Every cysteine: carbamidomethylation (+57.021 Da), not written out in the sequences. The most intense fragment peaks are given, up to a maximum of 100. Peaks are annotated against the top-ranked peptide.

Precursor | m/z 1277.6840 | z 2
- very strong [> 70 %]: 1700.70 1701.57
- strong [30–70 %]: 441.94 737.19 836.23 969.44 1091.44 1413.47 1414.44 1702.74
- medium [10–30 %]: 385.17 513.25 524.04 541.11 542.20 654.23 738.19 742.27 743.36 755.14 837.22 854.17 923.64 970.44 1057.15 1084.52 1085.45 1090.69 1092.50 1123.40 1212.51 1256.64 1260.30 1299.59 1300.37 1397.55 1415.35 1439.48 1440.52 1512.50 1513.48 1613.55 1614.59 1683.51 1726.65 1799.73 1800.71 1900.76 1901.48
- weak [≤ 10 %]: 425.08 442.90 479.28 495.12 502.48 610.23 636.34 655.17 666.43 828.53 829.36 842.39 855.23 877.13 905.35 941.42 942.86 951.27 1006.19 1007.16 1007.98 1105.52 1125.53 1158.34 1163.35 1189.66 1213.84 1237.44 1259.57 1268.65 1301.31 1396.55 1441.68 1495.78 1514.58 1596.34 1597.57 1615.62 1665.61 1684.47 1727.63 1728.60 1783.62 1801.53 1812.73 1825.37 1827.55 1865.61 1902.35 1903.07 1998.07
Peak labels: y15 = 1700.70, y15 13C = 1701.57, y12 = 1413.47, b8-H2O = 836.23, b7-H2O = 737.19, y8 = 969.44, b4 = 441.94, y12 13C = 1414.44, b5 = 541.11, y6 = 742.27, y16 = 1799.73, y8 13C = 970.44, y16 13C = 1800.71, y13 = 1512.50, y11 = 1299.59, y14 = 1613.55, b6 = 654.23, b5-NH3 = 524.04, y13 13C = 1513.48, y3 = 385.17, y14 13C = 1614.59, y4 = 513.25, y10 = 1212.51, b5 13C = 542.20, b11-H2O = 1123.40, y17 = 1900.76, b8 = 854.17, y9 = 1084.52, y19++ = 1057.15, b7 = 755.14, y6 13C = 743.36, y12-NH3 = 1396.55, b4-NH3 = 425.08, y4-H2O = 495.12, b6 13C = 655.17, y20-H2O++ = 1105.52, b6-H2O = 636.34, b8 13C = 855.23, p-H2O++ = 1268.65, b4 13C = 442.90, b17 = 1812.73, b9 = 941.42, b12-H2O = 1237.44
What it could be:
  [+26.0157]-VNSDVLTVSTVNSQDQVTQKPLR (80%)
  other (20%)

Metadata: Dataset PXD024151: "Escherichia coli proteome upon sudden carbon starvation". Taxon: Escherichia coli. Sample details: material: cells. Enzymatic digestion was performed using trypsin. Recorded with CID fragmentation (instrument: LTQ Orbitrap Elite). Expect fragment mass errors of up to 0.5 m/z.